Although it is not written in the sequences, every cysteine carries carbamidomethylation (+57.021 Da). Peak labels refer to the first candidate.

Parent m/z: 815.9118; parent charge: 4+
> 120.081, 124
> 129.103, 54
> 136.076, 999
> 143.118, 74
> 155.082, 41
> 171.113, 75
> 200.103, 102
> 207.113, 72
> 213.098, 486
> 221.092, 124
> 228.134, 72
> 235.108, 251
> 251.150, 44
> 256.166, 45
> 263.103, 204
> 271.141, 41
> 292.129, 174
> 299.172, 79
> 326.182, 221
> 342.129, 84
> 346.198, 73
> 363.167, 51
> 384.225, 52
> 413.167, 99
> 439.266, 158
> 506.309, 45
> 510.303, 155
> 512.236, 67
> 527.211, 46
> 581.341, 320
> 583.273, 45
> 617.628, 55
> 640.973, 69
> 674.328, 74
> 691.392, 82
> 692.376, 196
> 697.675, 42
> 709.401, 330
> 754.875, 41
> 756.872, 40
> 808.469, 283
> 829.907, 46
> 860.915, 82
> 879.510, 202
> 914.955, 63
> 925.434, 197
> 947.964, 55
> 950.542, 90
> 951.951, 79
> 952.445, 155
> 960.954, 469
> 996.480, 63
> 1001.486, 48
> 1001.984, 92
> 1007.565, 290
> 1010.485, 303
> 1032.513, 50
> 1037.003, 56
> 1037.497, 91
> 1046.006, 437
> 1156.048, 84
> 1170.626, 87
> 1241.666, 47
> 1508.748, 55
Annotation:
213.098 y2 +HG
326.182 y3 +L
439.266 y4 +I
510.303 y5 +A
581.341 y6 +A
709.401 y7 +Q
808.469 y8 +V
879.510 y9 +A
950.542 y10 +A
1007.565 y11 +G
1170.626 y12 +Y
1241.666 y13 +A
263.103 b2 +DF
952.445 b8
1508.748 b13
754.875 b13++
860.915 b15++ +PD
925.434 b16++ +E
960.954 b17++ +A
640.973 b17+++
1010.485 b18++ +V
1046.006 b19++ +A
697.675 b19+++
1156.048 b21++ +YG
692.376 y7-NH3
951.951 b17-H2O++
1001.486 b18-H2O++
1001.984 b18-NH3++
1037.003 b19-H2O++
1037.497 b19-NH3++
235.108 a2
143.118 internal AV-CO
171.113 internal AV
200.103 internal QA
221.092 internal YG
228.134 internal LN
251.150 internal LH
256.166 internal AAI
271.141 internal QAA
292.129 internal AYG
299.172 internal AVQ
342.129 internal PDE
363.167 internal AYGA
384.225 internal QAAI
413.167 internal PDEA
512.236 internal PDEAV
583.273 internal PDEAVA
120.081 Imm-F
136.076 Imm-Y
Peptide candidates:
- DFFN(deam)GKELNKSINPDEAVAYGAAVQAAILHG [90%]
Elemental formula: C146H222N38O47
Error: +1.0 ppm
Precursor neutral mass: 3259.618 Da
Residues whose order the peaks leave open: D1-F2, F3-L8, N9-N13, P14-D15, H30-G31

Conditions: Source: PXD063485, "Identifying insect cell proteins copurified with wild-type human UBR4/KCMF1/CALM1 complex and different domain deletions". The sample was sourced from Trichoplusia ni. Sample details: strain: High Five cells; material: purified recombinant human UBR4/KCMF1/CALM1 complex with copurified insect proteins; extract: HisTrap affinity and size-exclusion purification. Peptides were produced with Asp-N as the protease. Instrument = Orbitrap Exploris 480; fragmentation = HCD.